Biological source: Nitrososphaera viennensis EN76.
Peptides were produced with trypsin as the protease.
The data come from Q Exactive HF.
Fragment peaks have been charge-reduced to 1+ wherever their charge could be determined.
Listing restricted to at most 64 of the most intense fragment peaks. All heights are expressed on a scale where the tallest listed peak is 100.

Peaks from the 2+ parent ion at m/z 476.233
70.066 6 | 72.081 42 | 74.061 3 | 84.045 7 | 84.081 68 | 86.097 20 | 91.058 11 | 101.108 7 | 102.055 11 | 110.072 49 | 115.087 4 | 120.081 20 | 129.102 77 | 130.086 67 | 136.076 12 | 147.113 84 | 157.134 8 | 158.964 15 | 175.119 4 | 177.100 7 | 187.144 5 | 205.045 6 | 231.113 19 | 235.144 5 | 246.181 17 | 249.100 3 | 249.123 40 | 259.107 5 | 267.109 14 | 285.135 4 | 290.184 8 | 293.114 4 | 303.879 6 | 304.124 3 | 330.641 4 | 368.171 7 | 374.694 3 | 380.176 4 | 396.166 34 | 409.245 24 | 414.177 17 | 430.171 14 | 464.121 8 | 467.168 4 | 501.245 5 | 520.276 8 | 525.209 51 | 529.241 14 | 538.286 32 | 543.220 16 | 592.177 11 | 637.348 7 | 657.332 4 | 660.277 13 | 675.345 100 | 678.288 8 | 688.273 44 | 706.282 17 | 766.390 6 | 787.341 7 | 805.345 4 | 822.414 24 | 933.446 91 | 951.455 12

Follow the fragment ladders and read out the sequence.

Charge 2+ and m/z 476.233 put the neutral mass of the precursor at 950.451 Da.

From the C-terminus, the y series, with water plus one proton (19.018) as its origin:
y1 147.113: +128.095 = K
y2 246.181: +99.068 = V
y3 409.245: +163.064 = Y
y4 538.286: +129.041 = E
y5 675.345: +137.059 = H
y6 822.414: +147.069 = F
Whole peptide (MH+) minus the last y ion: 129.04 = E

The b ladder begins at 1.007 (a proton) and is read from the N-terminus:
b ion 414.177: +413.170 = residues left unassigned
b ion 543.220: +129.043 = E
b ion 706.282: +163.062 = Y
b ion 805.345: +99.063 = V
Step from the final b ion to the whole peptide (MH+ - H2O): 128.10 = K

Sequence matched: EFHEYVK (theoretical mass 950.450 Da).

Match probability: 0.99
Fragment matches: 147.113 y1+ +K, 246.181 y2+ +V, 409.245 y3+ +Y, 538.286 y4+ +E, 675.345 y5+ +H, 822.414 y6+ +F, 414.177 b3+ +EFH, 543.220 b4+ +E, 706.282 b5+ +Y, 805.345 b6+ +V, 129.102 y1-H2O+, 130.086 y1-NH3+, 520.276 y4-H2O+, 657.332 y5-H2O+, 259.107 b2-H2O+, 396.166 b3-H2O+, 525.209 b4-H2O+, 688.273 b5-H2O+, 787.341 b6-H2O+, 102.055 a1+, 249.123 a2+, 678.288 a5+, 951.455 p+, 249.100 int HE-H2O, 267.109 int HE, 285.135 int FH, 293.114 int EY, 430.171 int HEY, 529.241 int HEYV, 72.081 imm. V, 84.045 imm. E-H2O, 84.081 imm. K-NH3, 101.108 imm. K, 110.072 imm. H, 120.081 imm. F, 136.076 imm. Y